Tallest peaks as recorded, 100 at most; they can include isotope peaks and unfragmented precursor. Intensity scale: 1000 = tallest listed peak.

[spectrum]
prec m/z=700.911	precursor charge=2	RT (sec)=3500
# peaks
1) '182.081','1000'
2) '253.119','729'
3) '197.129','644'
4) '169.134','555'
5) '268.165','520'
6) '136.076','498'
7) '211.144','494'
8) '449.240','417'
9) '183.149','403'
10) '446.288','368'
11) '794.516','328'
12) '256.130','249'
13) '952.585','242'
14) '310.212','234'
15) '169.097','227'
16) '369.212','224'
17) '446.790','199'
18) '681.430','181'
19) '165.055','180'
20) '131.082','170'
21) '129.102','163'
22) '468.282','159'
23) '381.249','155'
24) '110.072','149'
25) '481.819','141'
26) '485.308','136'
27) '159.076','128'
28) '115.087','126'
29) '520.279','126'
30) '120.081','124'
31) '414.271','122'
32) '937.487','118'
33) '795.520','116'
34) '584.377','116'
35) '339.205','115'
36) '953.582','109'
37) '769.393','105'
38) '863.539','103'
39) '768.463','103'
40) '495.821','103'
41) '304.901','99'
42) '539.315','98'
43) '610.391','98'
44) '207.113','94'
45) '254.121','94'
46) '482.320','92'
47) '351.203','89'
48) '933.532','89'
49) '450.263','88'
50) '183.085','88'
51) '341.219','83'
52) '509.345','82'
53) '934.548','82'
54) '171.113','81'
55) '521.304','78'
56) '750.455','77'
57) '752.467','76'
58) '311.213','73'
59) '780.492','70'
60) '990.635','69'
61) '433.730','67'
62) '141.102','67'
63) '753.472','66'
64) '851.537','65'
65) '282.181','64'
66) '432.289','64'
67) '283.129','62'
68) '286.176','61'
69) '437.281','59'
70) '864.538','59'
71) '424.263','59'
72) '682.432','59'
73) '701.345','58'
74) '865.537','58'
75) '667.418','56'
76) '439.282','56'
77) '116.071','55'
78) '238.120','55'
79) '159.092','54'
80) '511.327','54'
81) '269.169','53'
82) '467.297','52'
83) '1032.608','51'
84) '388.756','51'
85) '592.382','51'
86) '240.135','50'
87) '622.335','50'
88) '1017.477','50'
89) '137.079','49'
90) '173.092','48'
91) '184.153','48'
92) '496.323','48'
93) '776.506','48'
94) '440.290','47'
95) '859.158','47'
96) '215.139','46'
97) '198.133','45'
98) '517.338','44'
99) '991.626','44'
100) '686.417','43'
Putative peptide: SAPLVAKTIAPVAY (confidence 99%)
Chemical formula: C66H109N15O18
Matched intensity: 49%
Observed mass: 1399.807 Da
Order taken from the database: S1-A2, P11-V12
Explained peaks: 182.08 is y1, 253.12 is y2, 449.24 is y4, 520.28 is y5, 933.53 is y9, 1032.61 is y10, 159.08 is b2, 256.13 is b3, 369.21 is b4, 468.28 is b5, 539.32 is b6, 667.42 is b7, 768.46 is b8, 952.59 is b10, 238.12 is b3-H2O, 351.20 is b4-H2O, 521.30 is b6-H2O, 750.46 is b8-H2O, 863.54 is b9-H2O, 131.08 is a2, 341.22 is a4, 440.29 is a5, 511.33 is a6, 268.17 is internal-APV, 282.18 is internal-APL, 286.18 is internal-TIA, 310.21 is internal-PLV, 339.21 is internal-APVA, 381.25 is internal-APLV, 414.27 is internal-AKTI, 509.35 is internal-PLVAK, 610.39 is internal-PLVAKT, 136.08 is Imm-Y, 137.08 is Imm-Y isotope, 183.09 is y1 isotope, 254.12 is y2 isotope, 269.17 is internal-APV isotope, 311.21 is internal-PLV isotope, 864.54 is b9-H2O isotope, 865.54 is b9-H2O 2nd isotope, 953.58 is b10 isotope

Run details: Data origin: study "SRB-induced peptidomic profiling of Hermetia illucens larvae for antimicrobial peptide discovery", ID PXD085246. This one is from Hermetia illucens. Sample conditions: material: whole larvae; time: fifth-instar larvae, 24 h after challenge; treatment: untreated control; extract: 8 M urea lysate, ultrafiltration filtrate (peptides). Enzyme: none (no digestion step). MS/MS on Q Exactive HF-X, fragmentation by HCD.